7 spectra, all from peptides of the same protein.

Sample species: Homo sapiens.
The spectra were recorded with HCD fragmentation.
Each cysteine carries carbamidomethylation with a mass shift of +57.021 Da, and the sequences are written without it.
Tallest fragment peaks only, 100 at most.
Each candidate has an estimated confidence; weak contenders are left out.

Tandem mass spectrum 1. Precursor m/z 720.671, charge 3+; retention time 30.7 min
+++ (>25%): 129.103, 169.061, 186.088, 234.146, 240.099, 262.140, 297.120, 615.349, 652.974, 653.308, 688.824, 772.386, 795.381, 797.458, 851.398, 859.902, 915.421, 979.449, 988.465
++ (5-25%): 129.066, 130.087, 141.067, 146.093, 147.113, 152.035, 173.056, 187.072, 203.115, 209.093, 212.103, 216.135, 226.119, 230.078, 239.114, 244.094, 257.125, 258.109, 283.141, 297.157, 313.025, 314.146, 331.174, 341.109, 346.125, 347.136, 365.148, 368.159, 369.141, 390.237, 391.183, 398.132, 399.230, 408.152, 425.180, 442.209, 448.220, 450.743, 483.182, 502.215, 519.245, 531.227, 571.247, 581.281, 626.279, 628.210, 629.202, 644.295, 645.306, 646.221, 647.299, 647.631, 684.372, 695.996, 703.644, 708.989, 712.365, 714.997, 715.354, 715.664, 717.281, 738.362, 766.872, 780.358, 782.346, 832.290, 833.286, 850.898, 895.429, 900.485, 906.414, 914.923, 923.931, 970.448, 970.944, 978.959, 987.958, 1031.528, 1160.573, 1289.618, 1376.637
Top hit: GQQQEGGVSEEMKGPVQEDK, probability 0.99
Interpreted peaks:
y1-H2O: 129.103
y1-NH3: 130.087
y1: 147.113
b2-NH3: 169.061
b2: 186.088
EG internal: 187.072
QE-H2O internal: 240.099
EGG internal: 244.094
QQ internal: 257.125
QE internal: 258.109
y2: 262.140
b3-NH3: 297.120
b3: 314.146
SEE internal: 346.125
y3: 391.183
b4-NH3: 425.180
b4: 442.209
y8^2: 450.743
y4-NH3: 502.215
y4: 519.245
b5: 571.247
y11^2: 645.306
y12^2: 688.824
parent-NH3^3: 714.997
y6: 715.354
y13^2: 738.362
y14^2: 766.872
y7: 772.386
y15^2: 795.381
y16-H2O^2: 850.898
y16-NH3^2: 851.398
y16^2: 859.902
y8: 900.485
y17-H2O^2: 914.923
y17-NH3^2: 915.421
y17^2: 923.931
y18-H2O^2: 978.959
y18-NH3^2: 979.449
y18^2: 987.958
y18^2+i: 988.465
y9: 1031.528
y10: 1160.573
y11: 1289.618
y12: 1376.637

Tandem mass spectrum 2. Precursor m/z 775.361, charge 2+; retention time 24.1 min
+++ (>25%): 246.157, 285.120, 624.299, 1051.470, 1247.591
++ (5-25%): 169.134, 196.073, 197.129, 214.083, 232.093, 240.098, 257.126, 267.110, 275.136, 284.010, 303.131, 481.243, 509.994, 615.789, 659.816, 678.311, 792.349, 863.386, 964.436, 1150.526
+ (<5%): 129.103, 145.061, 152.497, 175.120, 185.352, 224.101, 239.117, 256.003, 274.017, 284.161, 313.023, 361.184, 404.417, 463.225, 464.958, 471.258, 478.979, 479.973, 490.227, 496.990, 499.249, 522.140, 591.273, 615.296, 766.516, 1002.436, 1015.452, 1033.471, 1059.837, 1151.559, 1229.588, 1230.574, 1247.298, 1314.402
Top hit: GSSAPVSTANSTEDAR, probability 0.99
Interpreted peaks:
b2: 145.061
PV-CO internal: 169.134
y1: 175.120
PV internal: 197.129
b3-H2O: 214.083
b3: 232.093
y2: 246.157
a4: 275.136
PVS internal: 284.161
b4-H2O: 285.120
b4: 303.131
y3: 361.184
a6: 471.258
b6-H2O: 481.243
y4: 490.227
b6: 499.249
y5: 591.273
y12-H2O^2: 615.296
y12-NH3^2: 615.789
y12^2: 624.299
y13^2: 659.816
y6: 678.311
y7: 792.349
y8: 863.386
y9: 964.436
y10: 1051.470
y11: 1150.526
y12-H2O: 1229.588
y12-NH3: 1230.574
y12: 1247.591

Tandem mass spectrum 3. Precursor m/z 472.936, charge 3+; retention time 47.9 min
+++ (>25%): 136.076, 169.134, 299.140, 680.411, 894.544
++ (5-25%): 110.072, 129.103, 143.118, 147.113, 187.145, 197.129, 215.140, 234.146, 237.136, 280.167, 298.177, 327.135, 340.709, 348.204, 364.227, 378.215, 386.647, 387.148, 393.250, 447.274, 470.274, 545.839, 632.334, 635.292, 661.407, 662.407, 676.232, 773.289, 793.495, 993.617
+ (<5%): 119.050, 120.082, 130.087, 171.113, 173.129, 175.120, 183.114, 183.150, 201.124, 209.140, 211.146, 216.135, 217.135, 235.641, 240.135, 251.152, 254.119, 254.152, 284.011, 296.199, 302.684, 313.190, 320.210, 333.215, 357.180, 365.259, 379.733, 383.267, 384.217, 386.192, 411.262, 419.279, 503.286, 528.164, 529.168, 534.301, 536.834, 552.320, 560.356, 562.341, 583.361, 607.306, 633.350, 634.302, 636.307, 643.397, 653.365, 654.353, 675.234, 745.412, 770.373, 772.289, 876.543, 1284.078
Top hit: YYPVTIPLHVSK, probability 0.99
Interpreted peaks:
imm. H: 110.072
y1-H2O: 129.103
y1-NH3: 130.087
imm. Y: 136.076
y1: 147.113
PV-CO internal: 169.134
VT-CO internal: 173.129
VT-H2O internal: 183.114
IP-CO internal: 183.150
TI-CO internal: 187.145
PV internal: 197.129
VT internal: 201.124
HV-CO internal: 209.140
IP internal: 211.146
TI internal: 215.140
y2-H2O: 216.135
y2: 234.146
y4^2: 235.641
HV internal: 237.136
LH internal: 251.152
PVT-H2O internal: 280.167
PVT internal: 298.177
a2: 299.140
b2: 327.135
y3: 333.215
y6^2: 340.709
PLH internal: 348.204
y10^3: 364.227
PVTI internal: 411.262
PLHV internal: 447.274
y4: 470.274
y10-H2O^2: 536.834
y10^2: 545.839
y5: 583.361
y6-H2O: 662.407
y6: 680.411
y7: 793.495
y8: 894.544
y9: 993.617

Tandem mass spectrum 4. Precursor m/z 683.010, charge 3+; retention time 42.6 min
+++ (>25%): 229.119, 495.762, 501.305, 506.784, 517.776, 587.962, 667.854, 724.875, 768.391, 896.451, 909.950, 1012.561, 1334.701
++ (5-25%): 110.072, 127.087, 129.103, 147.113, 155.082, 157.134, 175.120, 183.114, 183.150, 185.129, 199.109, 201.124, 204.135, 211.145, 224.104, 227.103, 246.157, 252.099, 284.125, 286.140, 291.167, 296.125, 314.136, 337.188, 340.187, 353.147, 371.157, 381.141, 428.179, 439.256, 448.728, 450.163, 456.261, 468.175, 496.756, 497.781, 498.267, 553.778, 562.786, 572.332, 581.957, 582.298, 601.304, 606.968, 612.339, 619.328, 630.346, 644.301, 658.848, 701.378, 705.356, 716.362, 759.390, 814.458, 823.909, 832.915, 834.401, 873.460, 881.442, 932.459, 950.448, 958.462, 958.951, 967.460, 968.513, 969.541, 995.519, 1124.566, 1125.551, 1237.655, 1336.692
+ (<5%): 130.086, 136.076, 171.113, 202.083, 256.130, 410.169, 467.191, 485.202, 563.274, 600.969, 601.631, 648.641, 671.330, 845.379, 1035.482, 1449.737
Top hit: LDGPESNPLEVHEEPLSGK, probability 0.99
Interpreted peaks:
imm. H: 110.072
GP-CO internal: 127.087
y1-H2O: 129.103
y1-NH3: 130.086
y1: 147.113
GP internal: 155.082
PL-CO internal: 183.150
PE-CO internal: 199.109
a2: 201.124
SN internal: 202.083
y2: 204.135
PL internal: 211.145
PE internal: 227.103
b2: 229.119
GPE internal: 284.125
b3: 286.140
y3: 291.167
PES-H2O internal: 296.125
PES internal: 314.136
PLE internal: 340.187
GPES internal: 371.157
PESN internal: 428.179
PLEV internal: 439.256
y8^2: 448.728
y9^2: 498.267
y5: 501.305
y10-H2O^2: 553.778
y10^2: 562.786
y16^3: 587.962
y17^3: 606.968
y6-H2O: 612.339
y11^2: 619.328
y6: 630.346
y12-H2O^2: 658.848
y12^2: 667.854
PLEVHE internal: 705.356
y13-NH3^2: 716.362
y13^2: 724.875
y7: 759.390
y14^2: 768.391
y15-H2O^2: 823.909
y15^2: 832.915
y16^2: 881.442
y8: 896.451
y17^2: 909.950
y18-H2O^2: 958.462
y18-NH3^2: 958.951
y18^2: 967.460
y9: 995.519
y10: 1124.566
y11: 1237.655
y12: 1334.701

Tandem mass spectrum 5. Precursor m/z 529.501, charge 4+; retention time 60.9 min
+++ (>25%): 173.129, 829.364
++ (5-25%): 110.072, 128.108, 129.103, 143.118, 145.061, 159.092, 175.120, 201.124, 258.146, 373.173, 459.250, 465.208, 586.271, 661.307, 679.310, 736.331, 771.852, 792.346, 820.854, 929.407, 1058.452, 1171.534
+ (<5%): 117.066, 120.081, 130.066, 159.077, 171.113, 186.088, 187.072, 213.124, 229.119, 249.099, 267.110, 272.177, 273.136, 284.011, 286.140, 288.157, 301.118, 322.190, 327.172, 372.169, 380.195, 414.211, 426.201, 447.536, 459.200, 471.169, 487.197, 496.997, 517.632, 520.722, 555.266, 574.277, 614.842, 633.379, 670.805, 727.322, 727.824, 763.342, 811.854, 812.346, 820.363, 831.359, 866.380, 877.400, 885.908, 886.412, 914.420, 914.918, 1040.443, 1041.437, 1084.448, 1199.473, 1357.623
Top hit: TVSGLDANWLEHMSDHFR, probability 0.99
Interpreted peaks:
imm. H: 110.072
SG-CO internal: 117.066
imm. F: 120.081
GL-CO internal: 143.118
SG internal: 145.061
DA-CO internal: 159.077
imm. W: 159.092
GL internal: 171.113
a2: 173.129
y1: 175.120
AN internal: 186.088
DA internal: 187.072
b2: 201.124
LD internal: 229.119
EH-H2O internal: 249.099
SGL internal: 258.146
EH internal: 267.110
GLD internal: 286.140
b3: 288.157
DAN internal: 301.118
y2: 322.190
ANW internal: 372.169
SGLD internal: 373.173
LEH internal: 380.195
y3: 459.250
y7^2: 465.208
HMSD internal: 471.169
DANW internal: 487.197
y8-H2O^2: 520.722
y4: 574.277
y9^2: 586.271
y5: 661.307
y10^2: 679.310
y11-H2O^2: 727.322
y11-NH3^2: 727.824
y11^2: 736.331
y12-NH3^2: 763.342
y12^2: 771.852
y6: 792.346
b15-NH3^2: 820.363
y13-NH3^2: 820.854
y13^2: 829.364
y14-NH3^2: 877.400
y14^2: 885.908
y14^2+i: 886.412
y15^2: 914.420
y15^2+i: 914.918
y7: 929.407
y8-H2O: 1040.443
y8: 1058.452
y9: 1171.534
y10: 1357.623

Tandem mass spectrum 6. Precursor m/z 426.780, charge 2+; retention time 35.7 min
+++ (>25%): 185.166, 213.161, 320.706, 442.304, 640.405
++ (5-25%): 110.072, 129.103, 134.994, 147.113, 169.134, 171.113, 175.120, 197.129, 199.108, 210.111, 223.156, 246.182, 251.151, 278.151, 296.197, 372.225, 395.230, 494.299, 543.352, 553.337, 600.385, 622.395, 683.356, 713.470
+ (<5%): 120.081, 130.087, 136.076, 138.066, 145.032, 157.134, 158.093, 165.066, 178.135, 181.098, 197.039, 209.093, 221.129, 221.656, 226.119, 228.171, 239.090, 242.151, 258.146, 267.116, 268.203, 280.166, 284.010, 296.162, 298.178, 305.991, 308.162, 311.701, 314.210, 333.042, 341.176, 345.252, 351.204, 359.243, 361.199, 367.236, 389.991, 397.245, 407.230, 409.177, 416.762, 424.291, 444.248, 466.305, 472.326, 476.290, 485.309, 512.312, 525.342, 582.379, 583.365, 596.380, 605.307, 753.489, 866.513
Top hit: VLPTPVVK, probability 0.90
Interpreted peaks:
y1-H2O: 129.103
y1-NH3: 130.087
y1: 147.113
PV-CO internal: 169.134
PT-CO internal: 171.113
PT-H2O internal: 181.098
a2: 185.166
PV internal: 197.129
PT internal: 199.108
b2: 213.161
y4^2: 221.656
y2-H2O: 228.171
y2: 246.182
PTP-H2O internal: 278.151
TPV-H2O internal: 280.166
PTP internal: 296.162
PVV internal: 296.197
TPV internal: 298.178
y6-H2O^2: 311.701
y6^2: 320.706
y3: 345.252
PTPV internal: 395.230
TPVV internal: 397.245
y4-H2O: 424.291
y4: 442.304
PTPVV internal: 494.299
y5-H2O: 525.342
y5: 543.352
y6-H2O: 622.395
y6: 640.405
y7: 753.489

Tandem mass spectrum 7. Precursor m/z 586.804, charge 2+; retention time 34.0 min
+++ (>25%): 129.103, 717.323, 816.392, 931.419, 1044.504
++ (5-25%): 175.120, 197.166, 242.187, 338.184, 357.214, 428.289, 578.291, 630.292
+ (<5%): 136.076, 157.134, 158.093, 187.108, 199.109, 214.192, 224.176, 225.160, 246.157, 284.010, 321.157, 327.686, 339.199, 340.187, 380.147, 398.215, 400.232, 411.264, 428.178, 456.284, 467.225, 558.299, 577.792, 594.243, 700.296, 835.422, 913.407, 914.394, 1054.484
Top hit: KIDVSYEYR, probability 0.99
Interpreted peaks:
imm. Y: 136.076
y1-NH3: 158.093
y1: 175.120
VS internal: 187.108
a2: 214.192
b2-H2O: 224.176
b2-NH3: 225.160
b2: 242.187
y2-NH3: 321.157
y2: 338.184
b3-NH3: 340.187
b3: 357.214
SYE internal: 380.147
a4: 428.289
b4: 456.284
y3: 467.225
parent-H2O^2: 577.792
parent-NH3^2: 578.291
y4: 630.292
y5-NH3: 700.296
y5: 717.323
y6: 816.392
b7: 835.422
y7-H2O: 913.407
y7-NH3: 914.394
y7: 931.419
y8: 1044.504

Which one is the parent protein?
Raftlin (RFTN1, Q14699).

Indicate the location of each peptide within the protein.
KIDVSYEYR (31-39), GSSAPVSTANSTEDAR (173-188), LDGPESNPLEVHEEPLSGK (258-276), YYPVTIPLHVSK (295-306), TVSGLDANWLEHMSDHFR (310-327), VLPTPVVK (407-414), GQQQEGGVSEEMKGPVQEDK (497-516).

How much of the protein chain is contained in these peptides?
102 of 578 residues covered (18%).